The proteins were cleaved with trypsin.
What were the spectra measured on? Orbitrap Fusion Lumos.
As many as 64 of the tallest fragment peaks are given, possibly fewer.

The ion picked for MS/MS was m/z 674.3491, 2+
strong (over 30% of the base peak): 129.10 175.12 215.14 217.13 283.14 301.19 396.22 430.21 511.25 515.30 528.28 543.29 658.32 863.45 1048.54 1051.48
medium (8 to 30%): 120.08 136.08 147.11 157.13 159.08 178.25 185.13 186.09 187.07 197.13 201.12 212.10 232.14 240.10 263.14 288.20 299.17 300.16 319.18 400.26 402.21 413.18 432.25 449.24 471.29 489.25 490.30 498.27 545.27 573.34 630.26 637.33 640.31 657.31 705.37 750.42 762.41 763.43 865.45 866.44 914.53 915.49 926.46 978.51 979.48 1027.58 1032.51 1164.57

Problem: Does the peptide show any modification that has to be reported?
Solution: No, none to report.

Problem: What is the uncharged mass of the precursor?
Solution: With 1.00728 as the proton mass, (m/z − 1.00728) × 2 = 1346.684 Da.

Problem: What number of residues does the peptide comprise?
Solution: Its length is 13 residues.

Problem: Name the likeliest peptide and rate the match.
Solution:
  DAIGQTYQAVGPK | very high, 99%

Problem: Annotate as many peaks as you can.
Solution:
m/z 1048.54: y10
m/z 863.45: y8
m/z 129.10: y1-H2O
m/z 301.19: y3
m/z 762.41: y7
m/z 147.11: y1
m/z 187.07: b2
m/z 471.29: y5
m/z 136.08: imm(Y)
m/z 300.16: b3
m/z 400.26: y4
m/z 299.17: int(IGQ)
m/z 159.08: a2

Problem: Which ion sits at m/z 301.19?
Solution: It is y3 at m/z 301.19: the last 3 residues (GPK), charge 1+.